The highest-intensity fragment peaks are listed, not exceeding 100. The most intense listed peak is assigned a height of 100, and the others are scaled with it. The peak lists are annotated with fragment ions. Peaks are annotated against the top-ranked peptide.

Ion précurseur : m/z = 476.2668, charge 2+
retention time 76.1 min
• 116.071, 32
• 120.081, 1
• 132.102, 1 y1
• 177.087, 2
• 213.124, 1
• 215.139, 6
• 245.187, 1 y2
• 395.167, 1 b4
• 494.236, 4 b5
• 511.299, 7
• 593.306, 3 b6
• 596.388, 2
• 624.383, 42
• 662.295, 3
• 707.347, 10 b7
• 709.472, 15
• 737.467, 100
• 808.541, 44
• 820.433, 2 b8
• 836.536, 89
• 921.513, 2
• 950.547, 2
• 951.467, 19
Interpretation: GHAEVVNLL (confidence 0.85); else HENIVNLL (confidence 0.05)
Modified residues: none
Mass error: +0.5 ppm
Bonds covered: 5 of 8
Taxon: Homo sapiens
Order taken from the database: G1-E4

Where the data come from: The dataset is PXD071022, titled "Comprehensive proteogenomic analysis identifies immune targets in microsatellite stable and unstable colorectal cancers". Species of origin: Homo sapiens. Experimental condition: material: primary tumor tissue (colon); clinical group: colorectal adenocarcinoma; extract: HLA class I peptides (W6/32 immunoprecipitation). There was no protease digestion in this experiment. The peptides were measured on Orbitrap Ascend.